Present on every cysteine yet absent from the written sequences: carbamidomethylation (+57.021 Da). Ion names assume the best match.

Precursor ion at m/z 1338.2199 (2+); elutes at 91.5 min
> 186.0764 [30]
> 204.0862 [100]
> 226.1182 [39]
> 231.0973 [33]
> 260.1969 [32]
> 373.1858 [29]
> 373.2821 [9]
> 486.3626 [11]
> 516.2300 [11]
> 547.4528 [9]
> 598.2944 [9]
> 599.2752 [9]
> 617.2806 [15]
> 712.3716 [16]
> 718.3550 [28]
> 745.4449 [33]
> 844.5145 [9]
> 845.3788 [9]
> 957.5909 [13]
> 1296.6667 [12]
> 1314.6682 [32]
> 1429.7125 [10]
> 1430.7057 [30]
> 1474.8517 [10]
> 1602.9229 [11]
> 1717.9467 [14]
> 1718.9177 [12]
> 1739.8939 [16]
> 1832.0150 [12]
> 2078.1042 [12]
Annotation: 260.1969 y2 +LK, 373.2821 y3 +I, 486.3626 y4 +L, 745.4449 y7 +GSD, 844.5145 y8 +V, 957.5909 y9 +L, 1474.8517 y13, 1602.9229 y14 +K, 1717.9467 y15 +D, 231.0973 b2 +TE, 617.2806 b6, 845.3788 b8 +ID, 1314.6682 b12, 599.2752 b6-18, 1296.6667 b12-18
Best hit: TEVTGEIDLDKLFEQLVGSDLILK - almost certain, 99%
Modifications: none | Monoisotopic mass: 2674.4317 Da | Precursor mass error: -2.4 ppm | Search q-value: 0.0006 | Protein match: Platelet-derived growth factor (PDGF) family profile domain-containing protein (DPMN_116218, A0A9D4QTC7) | Position in protein: 239-262 | Organism: Dreissena polymorpha | Measured neutral mass: 2674.425 Da

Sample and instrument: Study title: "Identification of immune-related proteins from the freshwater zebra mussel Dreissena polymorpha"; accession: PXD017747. Taxonomy: Dreissena polymorpha. Protein cleavage by trypsin. Measurements were performed with Q Exactive HF as the instrument.